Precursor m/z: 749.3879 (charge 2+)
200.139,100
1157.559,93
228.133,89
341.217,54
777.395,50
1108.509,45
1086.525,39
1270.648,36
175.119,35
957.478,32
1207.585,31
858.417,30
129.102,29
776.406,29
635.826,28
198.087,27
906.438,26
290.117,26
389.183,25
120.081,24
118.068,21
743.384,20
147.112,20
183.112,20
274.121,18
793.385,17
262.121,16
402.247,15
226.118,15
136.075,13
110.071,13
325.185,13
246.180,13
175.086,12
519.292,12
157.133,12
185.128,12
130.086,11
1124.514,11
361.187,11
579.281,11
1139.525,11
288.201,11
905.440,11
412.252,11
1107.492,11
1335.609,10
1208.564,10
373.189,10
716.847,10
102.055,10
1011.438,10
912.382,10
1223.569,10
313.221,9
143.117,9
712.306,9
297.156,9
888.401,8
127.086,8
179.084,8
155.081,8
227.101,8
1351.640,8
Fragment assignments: 102.055 imm. E, 110.071 imm. H, 129.102 y1-H2O, 130.086 y1-NH3, 147.112 y1, 157.133 internal-LA-CO, 185.128 internal-LA, 200.139 a2, 228.133 b2, 246.180 y2, 274.121 internal-C(+57.02)I, 313.221 a3, 341.217 b3, 373.189 internal-C(+57.02)IV, 412.252 b4, 519.292 y4, 579.281 y10++, 635.826 y11++, 743.384 y6, 858.417 y7, 957.478 y8, 1086.525 y9, 1139.525 b10, 1157.559 y10, 1270.648 y11
Match: NLLAEVDSHC(+57.02)IVK, 99%
Chemical formula: C64H108N18O21S
Calculated mass: 1496.7657 Da
Precursor error: -3.0 ppm
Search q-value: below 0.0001
Measured neutral mass: 1496.761 Da

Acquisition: The sample originates from Marchantia polymorpha. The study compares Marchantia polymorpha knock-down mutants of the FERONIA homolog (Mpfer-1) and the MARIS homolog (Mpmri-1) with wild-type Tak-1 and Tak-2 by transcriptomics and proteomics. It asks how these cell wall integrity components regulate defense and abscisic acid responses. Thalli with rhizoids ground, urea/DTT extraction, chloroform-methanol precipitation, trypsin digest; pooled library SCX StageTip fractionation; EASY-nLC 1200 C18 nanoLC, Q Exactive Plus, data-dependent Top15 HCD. Sample details: run type: fraction series; material: thallus with rhizoids; pooled conditions: Tak-1, Tak-2, Mpfer-1, Mpmri-1; extract: strong cation exchange fractionation; fraction: SCX fraction 8. Enzyme used for proteolysis: trypsin. MS/MS on Q Exactive Plus, fragmentation by HCD.